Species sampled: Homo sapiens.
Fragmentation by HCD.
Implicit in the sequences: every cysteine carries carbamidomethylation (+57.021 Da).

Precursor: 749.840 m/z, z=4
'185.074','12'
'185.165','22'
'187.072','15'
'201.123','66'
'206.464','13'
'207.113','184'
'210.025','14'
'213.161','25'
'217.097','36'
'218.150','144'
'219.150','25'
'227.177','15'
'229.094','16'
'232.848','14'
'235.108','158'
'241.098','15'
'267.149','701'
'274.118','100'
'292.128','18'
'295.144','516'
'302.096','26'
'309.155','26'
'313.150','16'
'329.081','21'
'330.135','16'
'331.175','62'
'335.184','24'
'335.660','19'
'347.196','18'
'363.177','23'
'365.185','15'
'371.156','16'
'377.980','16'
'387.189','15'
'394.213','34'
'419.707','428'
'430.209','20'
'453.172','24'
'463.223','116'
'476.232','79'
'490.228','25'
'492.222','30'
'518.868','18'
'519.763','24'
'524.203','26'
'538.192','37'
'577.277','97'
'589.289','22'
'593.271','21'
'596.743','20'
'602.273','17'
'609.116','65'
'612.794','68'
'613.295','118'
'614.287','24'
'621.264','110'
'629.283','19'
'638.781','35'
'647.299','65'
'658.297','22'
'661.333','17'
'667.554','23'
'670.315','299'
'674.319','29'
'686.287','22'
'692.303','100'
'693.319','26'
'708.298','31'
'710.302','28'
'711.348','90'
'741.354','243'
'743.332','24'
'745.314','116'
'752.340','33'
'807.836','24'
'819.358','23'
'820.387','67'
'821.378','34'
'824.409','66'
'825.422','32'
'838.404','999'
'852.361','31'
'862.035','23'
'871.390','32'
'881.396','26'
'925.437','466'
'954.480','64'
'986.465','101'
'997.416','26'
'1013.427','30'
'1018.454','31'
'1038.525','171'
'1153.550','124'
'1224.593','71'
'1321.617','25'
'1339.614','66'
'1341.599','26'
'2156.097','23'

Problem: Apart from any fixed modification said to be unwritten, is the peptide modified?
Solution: None to report.

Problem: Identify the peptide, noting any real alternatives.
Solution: TWNLENRFSCWYDADLSPAGHEEAK
Conf.: high, 99%
Not ruled out: none found

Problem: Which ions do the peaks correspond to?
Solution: 187.072 is int. DA, 201.123 is y2-NH3, 207.113 is int. FS-CO, 217.097 is int. FS-H2O, 218.150 is y2, 235.108 is int. FS, 302.096 is int. DAD, 309.155 is y9³⁺, 313.150 is int. SPAG, 335.660 is y6²⁺, 347.196 is y3, 363.177 is int. PAGH, 387.189 is int. ADLS, 419.707 is y8²⁺, 453.172 is int. GHEE, 463.223 is y9²⁺, 476.232 is y4, 492.222 is int. PAGHE, 519.763 is y10²⁺, 577.277 is y11²⁺, 612.794 is y12²⁺, 613.295 is y5, 621.264 is int. PAGHEE, 670.315 is y6, 741.354 is y7, 743.332 is y14-NH3²⁺, 820.387 is y8-H2O, 821.378 is y8-NH3, 838.404 is y8, 925.437 is y9, 1038.525 is y10, 1153.550 is y11, 1224.593 is y12, 1321.617 is y13-H2O, 1339.614 is y13

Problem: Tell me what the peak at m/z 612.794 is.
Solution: The identity of the m/z 612.794 peak is y12²⁺: the last 12 residues (ADLSPAGHEEAK), charge 2+.

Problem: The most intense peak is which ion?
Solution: m/z 838.404 is labelled y8, which refers to the last 8 residues (PAGHEEAK), charge 1+.

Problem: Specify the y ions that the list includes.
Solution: y2, y3, y4, y5, y6, y7, y8, y9, y10, y11, y12 and y13.